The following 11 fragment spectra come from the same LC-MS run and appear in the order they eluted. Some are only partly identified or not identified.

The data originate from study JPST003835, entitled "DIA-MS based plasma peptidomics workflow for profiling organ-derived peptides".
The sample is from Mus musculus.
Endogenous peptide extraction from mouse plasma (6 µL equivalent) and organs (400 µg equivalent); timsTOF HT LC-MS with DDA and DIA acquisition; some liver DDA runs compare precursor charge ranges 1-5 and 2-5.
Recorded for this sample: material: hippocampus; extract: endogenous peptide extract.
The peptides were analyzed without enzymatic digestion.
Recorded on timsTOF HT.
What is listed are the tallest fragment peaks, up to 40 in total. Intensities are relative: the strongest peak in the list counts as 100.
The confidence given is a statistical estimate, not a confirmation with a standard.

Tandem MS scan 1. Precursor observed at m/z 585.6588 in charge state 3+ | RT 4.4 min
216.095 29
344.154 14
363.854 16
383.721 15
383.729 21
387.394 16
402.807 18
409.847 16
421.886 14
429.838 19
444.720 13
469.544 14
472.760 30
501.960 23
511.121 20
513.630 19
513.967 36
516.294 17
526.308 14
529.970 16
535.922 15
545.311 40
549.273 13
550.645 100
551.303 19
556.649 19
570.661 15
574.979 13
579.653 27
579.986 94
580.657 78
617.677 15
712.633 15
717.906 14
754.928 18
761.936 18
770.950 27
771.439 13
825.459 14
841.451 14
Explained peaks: 513.97 y13 3+; 556.65 y14 3+; 216.10 b2; 717.91 b12 2+; 825.46 b14 2+; 472.76 y9-NH3 2+; 761.94 y13-NH3 2+; 579.65 precursor-H2O 3+; 579.99 precursor-NH3 3+; 344.15 int(AGSQ)
Interpretation: SQFRKFQKKKAGSQS, probability 0.60

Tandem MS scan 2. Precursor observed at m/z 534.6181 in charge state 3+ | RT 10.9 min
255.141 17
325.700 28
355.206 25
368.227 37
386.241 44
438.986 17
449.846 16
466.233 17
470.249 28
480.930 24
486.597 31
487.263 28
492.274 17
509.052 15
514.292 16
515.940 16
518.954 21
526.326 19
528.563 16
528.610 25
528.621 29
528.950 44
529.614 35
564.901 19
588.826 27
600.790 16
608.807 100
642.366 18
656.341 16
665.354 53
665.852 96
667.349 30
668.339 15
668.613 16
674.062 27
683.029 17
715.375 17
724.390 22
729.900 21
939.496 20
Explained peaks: 368.23 y3; 355.21 y6 2+; 939.50 y8; 470.25 y8 2+; 608.81 y10 2+; 665.35 y11 2+; 486.60 y12 3+; 386.24 b4; 667.35 b12 2+; 656.34 y11-H2O 2+; 255.14 b3-H2O; 715.38 b13-NH3 2+; 528.61 precursor-H2O 3+; 528.95 precursor-NH3 3+
Interpretation: GSKINYTENRAVLH, probability 0.90

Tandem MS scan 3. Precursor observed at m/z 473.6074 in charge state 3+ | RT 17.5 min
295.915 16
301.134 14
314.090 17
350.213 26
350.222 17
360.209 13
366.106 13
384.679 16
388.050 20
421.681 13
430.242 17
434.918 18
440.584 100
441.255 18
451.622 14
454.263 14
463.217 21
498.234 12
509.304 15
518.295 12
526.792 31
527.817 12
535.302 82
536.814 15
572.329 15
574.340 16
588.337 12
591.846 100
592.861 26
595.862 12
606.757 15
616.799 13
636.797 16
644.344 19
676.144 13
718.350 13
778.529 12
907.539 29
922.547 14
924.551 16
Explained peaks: 430.24 y7 2+; 535.30 y9 2+; 591.85 y10 2+; 440.58 y11 3+; 350.22 b3; 572.33 b10 2+; 526.79 y9-NH3 2+
Interpretation: VHLPLRQIGEKE, probability 0.75

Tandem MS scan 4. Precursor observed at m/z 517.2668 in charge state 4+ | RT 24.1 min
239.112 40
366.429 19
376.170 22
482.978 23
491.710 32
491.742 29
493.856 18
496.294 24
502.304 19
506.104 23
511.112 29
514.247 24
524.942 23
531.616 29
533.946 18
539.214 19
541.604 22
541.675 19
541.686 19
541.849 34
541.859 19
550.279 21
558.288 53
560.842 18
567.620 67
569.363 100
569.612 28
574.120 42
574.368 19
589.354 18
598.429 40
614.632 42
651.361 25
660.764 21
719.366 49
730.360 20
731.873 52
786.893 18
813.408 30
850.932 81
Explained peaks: 239.11 b2; 376.17 b3; 719.37 b6; 514.25 b9 2+; 730.36 b12 2+; 786.89 b13 2+; 524.94 b13 3+; 850.93 b14 2+; 567.62 b14 3+
Interpretation: THHLMVHGNERFIQYLA, probability 0.90

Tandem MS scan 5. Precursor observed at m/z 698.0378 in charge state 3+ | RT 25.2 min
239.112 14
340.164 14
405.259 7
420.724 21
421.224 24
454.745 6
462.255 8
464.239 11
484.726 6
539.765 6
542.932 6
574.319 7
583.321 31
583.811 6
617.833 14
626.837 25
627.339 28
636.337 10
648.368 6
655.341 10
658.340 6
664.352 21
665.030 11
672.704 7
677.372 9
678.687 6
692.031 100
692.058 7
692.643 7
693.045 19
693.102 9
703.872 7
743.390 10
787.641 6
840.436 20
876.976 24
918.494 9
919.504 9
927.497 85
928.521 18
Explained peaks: 743.39 y6; 840.44 y7; 420.72 y7 2+; 464.24 y8 2+; 876.98 y15 2+; 927.50 y16 2+; 664.35 y17 3+; 239.11 b2; 340.16 b3; 462.26 b8 2+; 583.32 b10 2+; 626.84 b11 2+; 703.87 b13 2+; 918.49 y16-H2O 2+; 574.32 b10-H2O 2+; 617.83 b11-H2O 2+; 692.03 precursor-H2O 3+; 627.34 b11 2+ isotope
Interpretation: THTLTRVNLESPGPERVW, probability 0.90

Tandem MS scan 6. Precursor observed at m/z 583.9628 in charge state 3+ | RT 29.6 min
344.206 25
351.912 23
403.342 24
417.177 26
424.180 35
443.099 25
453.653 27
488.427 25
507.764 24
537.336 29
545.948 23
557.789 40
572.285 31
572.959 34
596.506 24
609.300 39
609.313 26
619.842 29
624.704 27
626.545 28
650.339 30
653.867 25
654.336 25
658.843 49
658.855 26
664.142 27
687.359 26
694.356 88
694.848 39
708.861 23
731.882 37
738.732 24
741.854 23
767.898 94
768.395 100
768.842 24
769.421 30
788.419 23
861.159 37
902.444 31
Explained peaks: 902.44 y7; 609.31 y10 2+; 658.84 y11 2+; 694.36 y12 2+; 767.90 y13 2+; 650.34 y11-NH3 2+; 417.18 b4-NH3; 768.40 y13 2+ isotope
Interpretation: TNFAVLMAHREIYQG, probability 0.90

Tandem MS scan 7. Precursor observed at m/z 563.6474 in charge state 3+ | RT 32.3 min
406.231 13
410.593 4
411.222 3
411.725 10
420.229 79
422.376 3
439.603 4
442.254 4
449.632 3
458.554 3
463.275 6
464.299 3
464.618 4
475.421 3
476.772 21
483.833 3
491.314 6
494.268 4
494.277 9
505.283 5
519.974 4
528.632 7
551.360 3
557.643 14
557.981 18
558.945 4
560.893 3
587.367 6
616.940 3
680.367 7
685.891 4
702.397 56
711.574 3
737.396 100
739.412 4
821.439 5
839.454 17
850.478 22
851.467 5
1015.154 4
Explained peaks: 680.37 y6; 737.40 y7; 850.48 y8; 494.27 y9 2+; 587.37 b5; 702.40 b6; 839.45 b7; 420.23 b7 2+; 476.77 b8 2+; 505.28 b9 2+; 821.44 b7-H2O; 411.22 b7-H2O 2+; 557.64 precursor-H2O 3+; 557.98 precursor-H2O 3+ isotope
Interpretation: GRIFLDHIGGTRLFS, probability 0.90

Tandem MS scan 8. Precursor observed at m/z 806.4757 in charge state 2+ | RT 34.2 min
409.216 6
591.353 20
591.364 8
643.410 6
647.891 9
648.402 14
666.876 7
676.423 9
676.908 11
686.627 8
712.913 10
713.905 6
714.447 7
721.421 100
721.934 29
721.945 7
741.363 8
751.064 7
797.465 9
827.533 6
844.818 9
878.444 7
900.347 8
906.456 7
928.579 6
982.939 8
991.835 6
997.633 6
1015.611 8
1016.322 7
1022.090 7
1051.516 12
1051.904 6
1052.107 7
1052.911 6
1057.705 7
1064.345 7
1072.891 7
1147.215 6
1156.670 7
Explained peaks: 643.41 y5; 714.45 y6; 827.53 y7; 928.58 y8; 1015.61 y9; 721.42 y14 2+; 712.91 y14-NH3 2+; 797.47 precursor-H2O 2+
Interpretation: GLPGSGKSTLARLILE, probability 0.90

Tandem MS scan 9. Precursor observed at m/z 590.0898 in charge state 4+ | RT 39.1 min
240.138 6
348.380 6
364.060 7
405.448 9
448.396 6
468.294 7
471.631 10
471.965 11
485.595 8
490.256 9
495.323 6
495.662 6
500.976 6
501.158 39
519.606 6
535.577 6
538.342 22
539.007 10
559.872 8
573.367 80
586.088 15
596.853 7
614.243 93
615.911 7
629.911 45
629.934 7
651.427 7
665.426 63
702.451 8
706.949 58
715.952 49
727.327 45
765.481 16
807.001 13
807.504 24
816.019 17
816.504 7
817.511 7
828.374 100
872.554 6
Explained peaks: 501.16 y4; 614.24 y5; 727.33 y6; 828.37 y7; 765.48 b7; 468.29 b9 2+; 573.37 b11 2+; 629.91 b12 2+; 665.43 b13 2+; 715.95 b14 2+; 816.02 b16 2+; 872.55 b17 2+; 240.14 b5-NH3 2+; 706.95 b14-H2O 2+; 807.00 b16-H2O 2+; 807.50 b16-NH3 2+; 651.43 int(PKGRLV)
Interpretation: GRPKGRLVAPLLATVTILDDDH, probability 0.90

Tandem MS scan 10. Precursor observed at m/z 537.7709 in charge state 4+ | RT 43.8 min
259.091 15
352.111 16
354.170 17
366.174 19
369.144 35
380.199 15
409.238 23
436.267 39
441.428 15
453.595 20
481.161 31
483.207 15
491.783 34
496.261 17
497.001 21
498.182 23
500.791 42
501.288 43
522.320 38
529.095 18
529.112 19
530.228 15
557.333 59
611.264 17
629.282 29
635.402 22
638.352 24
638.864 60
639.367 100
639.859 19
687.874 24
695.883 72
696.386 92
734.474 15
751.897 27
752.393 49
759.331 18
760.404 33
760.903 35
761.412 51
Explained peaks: 409.24 y3; 522.32 y4; 635.40 y5; 734.47 y6; 436.27 y7 2+; 500.79 y8 2+; 557.33 y9 2+; 638.86 y10 2+; 695.88 y11 2+; 760.40 y12 2+; 629.28 b5; 491.78 y8-H2O 2+; 751.90 y12-NH3 2+; 369.14 b3-H2O; 498.18 b4-H2O; 611.26 b5-H2O; 501.29 y8 2+ isotope; 696.39 y11 2+ isotope; 752.39 y12-NH3 2+ isotope; 760.90 y12 2+ isotope
Interpretation: EQEELENYIEHVLLHRP, probability 0.99

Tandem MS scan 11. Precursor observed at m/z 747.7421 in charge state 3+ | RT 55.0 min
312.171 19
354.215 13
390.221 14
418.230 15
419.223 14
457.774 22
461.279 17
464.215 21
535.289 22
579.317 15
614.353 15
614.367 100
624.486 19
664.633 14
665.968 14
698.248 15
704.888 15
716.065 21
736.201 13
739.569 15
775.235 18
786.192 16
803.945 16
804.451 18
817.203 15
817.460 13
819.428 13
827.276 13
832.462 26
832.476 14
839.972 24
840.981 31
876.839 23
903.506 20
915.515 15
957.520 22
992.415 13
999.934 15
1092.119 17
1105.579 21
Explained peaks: 614.37 y5; 832.46 y7; 903.51 y8; 1105.58 y10; 804.45 y14 2+; 839.97 y15 2+; 461.28 int(AIYL)
Interpretation: LGGTAYAIYLLAMAAFPKKQN, probability 0.90